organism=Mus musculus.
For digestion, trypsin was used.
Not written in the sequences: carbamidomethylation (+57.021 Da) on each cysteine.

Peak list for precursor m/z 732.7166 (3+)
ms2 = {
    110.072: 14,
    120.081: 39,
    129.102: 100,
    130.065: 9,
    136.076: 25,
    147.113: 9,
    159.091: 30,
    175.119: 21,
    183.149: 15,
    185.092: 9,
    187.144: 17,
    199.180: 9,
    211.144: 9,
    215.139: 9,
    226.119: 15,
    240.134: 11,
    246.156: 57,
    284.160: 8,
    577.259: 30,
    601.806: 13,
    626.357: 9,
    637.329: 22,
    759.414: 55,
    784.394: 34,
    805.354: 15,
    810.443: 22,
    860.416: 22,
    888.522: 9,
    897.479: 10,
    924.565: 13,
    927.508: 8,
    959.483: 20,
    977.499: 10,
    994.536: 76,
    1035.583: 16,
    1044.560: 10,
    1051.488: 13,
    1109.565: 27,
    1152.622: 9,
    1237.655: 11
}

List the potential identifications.
- KEGFDPSVVKDPLFYLDAR (confidence 99%)

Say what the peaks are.
175.119 y1, 246.156 y2, 637.329 y5, 784.394 y6, 897.479 y7, 994.536 y8, 1109.565 y9, 1237.655 y10, 810.443 y14^2, 577.259 b5, 860.416 b8, 959.483 b9, 601.806 b11^2, 977.499 y8-NH3, 240.134 b2-H2O, 183.149 int. PL-CO, 185.092 int. PS, 211.144 int. PL, 284.160 int. PSV, 120.081 imm(F), 136.076 imm(Y)

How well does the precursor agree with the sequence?
Computed m/z 732.7160, giving +0.8 ppm error.

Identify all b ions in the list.
b5, b8, b9 and b11.

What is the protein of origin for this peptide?
Long-chain fatty acid transport protein 4 (Slc27a4, Q91VE0), residues 603 to 621.